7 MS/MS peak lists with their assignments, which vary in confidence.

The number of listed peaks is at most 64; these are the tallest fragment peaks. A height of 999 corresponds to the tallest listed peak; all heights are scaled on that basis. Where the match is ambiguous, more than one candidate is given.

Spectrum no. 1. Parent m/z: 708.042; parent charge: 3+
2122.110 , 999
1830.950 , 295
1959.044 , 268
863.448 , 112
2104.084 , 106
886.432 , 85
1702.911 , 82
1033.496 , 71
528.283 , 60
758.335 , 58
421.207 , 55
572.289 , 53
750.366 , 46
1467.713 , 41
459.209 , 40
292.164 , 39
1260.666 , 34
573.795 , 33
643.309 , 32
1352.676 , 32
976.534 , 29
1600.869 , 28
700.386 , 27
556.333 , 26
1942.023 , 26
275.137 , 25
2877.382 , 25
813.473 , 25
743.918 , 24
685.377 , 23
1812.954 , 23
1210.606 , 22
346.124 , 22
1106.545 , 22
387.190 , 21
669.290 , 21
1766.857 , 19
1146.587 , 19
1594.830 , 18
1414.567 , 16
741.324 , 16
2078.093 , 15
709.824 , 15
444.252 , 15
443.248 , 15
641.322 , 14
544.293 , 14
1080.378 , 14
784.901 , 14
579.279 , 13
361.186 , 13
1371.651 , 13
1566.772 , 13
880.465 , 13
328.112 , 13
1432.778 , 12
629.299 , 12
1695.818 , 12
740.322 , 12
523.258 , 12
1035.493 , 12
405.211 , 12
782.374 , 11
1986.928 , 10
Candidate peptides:
1) YKETDLLILFKDDYFAK	very strong, 99%
Elemental formula: C102H152N20O29; Matched intensity: 73%; Organism: Homo sapiens
Assigned peaks: b2-NH3 275.137, b2 292.164, internal-ETD-H2O 328.112, internal-ETD 346.124, b3 421.207, internal-TDLL 443.248, internal-ETDL 459.209, y4 528.283, y9++ 573.795, y5 643.309, y6-H2O 740.322, b6 750.366, y6 758.335, b7 863.448, y7 886.432, b8 976.534, y8 1033.496, y9 1146.587, b13 1594.830, y13 1600.869, y15-H2O 1812.954, y15 1830.950, y16-NH3 1942.023, y16 1959.044, p 2122.110

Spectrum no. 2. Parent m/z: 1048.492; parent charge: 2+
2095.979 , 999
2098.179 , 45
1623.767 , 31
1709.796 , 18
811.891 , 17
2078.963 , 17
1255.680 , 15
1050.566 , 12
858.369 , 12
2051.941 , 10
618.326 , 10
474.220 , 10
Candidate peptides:
1) GSLESPATDVFGSTEEGEKR	weak, 60%
2) something else	weak, 40%
Assigned peaks: b5 474.220, y5 618.326, y15++ 811.891, b9 858.369, y16 1709.796, p 2095.979

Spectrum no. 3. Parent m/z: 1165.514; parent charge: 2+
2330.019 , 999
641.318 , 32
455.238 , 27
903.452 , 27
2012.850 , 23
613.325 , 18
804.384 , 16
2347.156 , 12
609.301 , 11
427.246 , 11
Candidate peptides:
1) AFVHWYVGEGMEEGEFSEAR	strong, 90%
Elemental formula: C105H144N26O33S; Matched intensity: 99%
Assigned peaks: a4 427.246, b4 455.238, y5 609.301, a5 613.325, b5 641.318, b6 804.384, b7 903.452, y17 2012.850, p 2330.019

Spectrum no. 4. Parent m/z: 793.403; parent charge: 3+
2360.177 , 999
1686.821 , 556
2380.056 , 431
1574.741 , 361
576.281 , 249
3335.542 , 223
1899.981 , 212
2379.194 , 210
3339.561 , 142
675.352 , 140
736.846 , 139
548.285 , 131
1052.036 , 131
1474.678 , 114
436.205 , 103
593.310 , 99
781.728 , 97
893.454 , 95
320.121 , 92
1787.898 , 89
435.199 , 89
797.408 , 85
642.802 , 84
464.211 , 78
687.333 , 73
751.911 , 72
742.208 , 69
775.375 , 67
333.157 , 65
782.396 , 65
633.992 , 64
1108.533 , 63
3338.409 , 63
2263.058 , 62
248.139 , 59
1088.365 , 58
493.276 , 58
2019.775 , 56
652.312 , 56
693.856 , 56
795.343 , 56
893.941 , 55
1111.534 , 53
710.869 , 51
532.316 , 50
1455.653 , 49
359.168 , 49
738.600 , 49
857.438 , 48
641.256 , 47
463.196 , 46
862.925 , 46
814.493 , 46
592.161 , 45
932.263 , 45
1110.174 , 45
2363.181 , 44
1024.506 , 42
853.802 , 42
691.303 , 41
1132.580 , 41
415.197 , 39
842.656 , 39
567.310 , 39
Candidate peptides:
1) QFGFIVLTTSAGIMDHEEARR	strong, 90%
Elemental formula: C104H164N30O32S; Matched intensity: 26%; Organism: Homo sapiens
Assigned peaks: a2 248.139, b3 333.157, b4-NH3 463.196, b5-NH3 576.281, b5 593.310, y11++ 642.802, b6-NH3 675.352, y13++ 736.846, y6 797.408, y16++ 893.454, b19++ 1024.506, y19++ 1052.036, y13-NH3 1455.653, y15 1686.821

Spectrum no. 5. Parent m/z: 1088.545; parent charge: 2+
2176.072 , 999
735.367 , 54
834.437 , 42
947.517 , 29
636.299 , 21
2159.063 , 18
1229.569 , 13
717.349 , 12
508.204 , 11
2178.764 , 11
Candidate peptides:
1) AGYTDKVVIGMDVAASEFFR	strong, 90%
Elemental formula: C98H150N24O30S; Matched intensity: 97%; Organism: Homo sapiens
Assigned peaks: b5 508.204, b6 636.299, b7 735.367, b8 834.437, b9 947.517, y11 1229.569, p 2176.072

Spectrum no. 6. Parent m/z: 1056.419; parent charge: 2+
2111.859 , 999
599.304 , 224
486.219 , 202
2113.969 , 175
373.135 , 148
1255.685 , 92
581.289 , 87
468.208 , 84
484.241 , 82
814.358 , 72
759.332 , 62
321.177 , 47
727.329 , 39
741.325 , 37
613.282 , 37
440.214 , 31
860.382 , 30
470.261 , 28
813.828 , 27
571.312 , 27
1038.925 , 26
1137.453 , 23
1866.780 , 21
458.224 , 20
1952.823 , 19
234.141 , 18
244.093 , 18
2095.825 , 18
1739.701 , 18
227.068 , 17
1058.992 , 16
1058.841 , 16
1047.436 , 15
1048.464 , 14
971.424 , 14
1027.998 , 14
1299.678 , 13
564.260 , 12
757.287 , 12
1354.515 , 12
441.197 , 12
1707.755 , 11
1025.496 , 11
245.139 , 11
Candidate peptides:
1) EDQLLC(+57.02)TDC(+57.02)YSNEYSSK	very strong, 99%
Elemental formula: C86H130N22O36S2; Matched intensity: 80%; Organism: Homo sapiens
Assigned peaks: b2-H2O 227.068, internal-DQ 244.093, y3 321.177, b3 373.135, a4 458.224, b4-H2O 468.208, internal-DQLL 470.261, y4 484.241, b4 486.219, a5 571.312, b5-H2O 581.289, b5 599.304, y5 613.282, y6 727.329, b6-H2O 741.325, y12++ 757.287, b6 759.332, y13++ 813.828, y7 814.358, b7 860.382, y9 1137.453, p 2111.859

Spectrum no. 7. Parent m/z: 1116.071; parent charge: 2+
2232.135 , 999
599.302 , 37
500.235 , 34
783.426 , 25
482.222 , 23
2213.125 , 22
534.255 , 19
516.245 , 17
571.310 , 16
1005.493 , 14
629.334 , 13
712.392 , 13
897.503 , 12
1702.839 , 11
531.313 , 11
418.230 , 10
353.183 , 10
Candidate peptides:
1) ELQEVIALTSQELEESREK	weak, 60%
2) something else	weak, 40%
Assigned peaks: b3-H2O 353.183, b4-H2O 482.222, b4 500.235, a5 571.310, b5 599.302, b6 712.392, b7 783.426

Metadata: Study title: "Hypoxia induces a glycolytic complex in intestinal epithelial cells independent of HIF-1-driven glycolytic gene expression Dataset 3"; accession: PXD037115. Species of origin: Homo sapiens. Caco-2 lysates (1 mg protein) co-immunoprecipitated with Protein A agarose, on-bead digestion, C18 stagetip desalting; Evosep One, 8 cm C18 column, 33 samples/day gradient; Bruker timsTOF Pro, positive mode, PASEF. Protease used: trypsin. These are deconvoluted peaks, so an ion of higher charge, the precursor included, can appear at its 1+ m/z.